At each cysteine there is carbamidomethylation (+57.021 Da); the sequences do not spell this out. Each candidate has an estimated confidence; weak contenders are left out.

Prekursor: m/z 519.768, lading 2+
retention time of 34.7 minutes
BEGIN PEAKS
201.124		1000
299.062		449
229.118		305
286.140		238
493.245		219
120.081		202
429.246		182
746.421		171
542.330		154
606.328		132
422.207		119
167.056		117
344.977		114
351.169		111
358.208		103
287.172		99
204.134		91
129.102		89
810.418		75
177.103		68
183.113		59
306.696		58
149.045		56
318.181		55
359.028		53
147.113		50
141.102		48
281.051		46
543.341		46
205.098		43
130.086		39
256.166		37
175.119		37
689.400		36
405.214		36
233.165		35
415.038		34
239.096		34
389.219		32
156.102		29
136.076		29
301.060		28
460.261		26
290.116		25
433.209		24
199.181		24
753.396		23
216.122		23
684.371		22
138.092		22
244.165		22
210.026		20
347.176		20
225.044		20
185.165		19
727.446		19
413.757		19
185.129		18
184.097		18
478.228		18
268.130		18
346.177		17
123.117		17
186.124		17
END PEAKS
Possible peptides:
- DLGFIAAM[Oxidation]GK 0.99
Molecular formula: C46H75N11O14S
Monoisotopic mass: 1037.5216 Da
Intensity explained: 71%
Backbone bonds with an ion: 8 of 9
Precursor neutral mass: 1037.521 Da
Residues whose order the peaks leave open: D1-L2
Marked peaks:
- imm. F, 120.081
- y1-18, 129.102
- y1-17, 130.086
- y1, 147.113
- int(GF-28), 177.103
- int(IA), 185.129
- y2-18, 186.124
- a2, 201.124
- y2, 204.134
- int(GF), 205.098
- b2, 229.118
- int(IAA), 256.166
- b3-18, 268.130
- b3, 286.140
- y3-64, 287.172
- int(AAM[Oxidation]), 290.116
- int(LGF), 318.181
- y3, 351.169
- y4-64, 358.208
- int(GFIA), 389.219
- a4, 405.214
- y4, 422.207
- y5-64, 429.246
- b4, 433.209
- y5, 493.245
- y6-64, 542.330
- y6, 606.328
- y7-64, 689.400
- y8-64, 746.421
- y7, 753.396
- y8, 810.418

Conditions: Organism(s): Homo sapiens. Sample details: material: ejaculated spermatozoa. Proteins were cut into peptides with trypsin. The fragments were produced by HCD.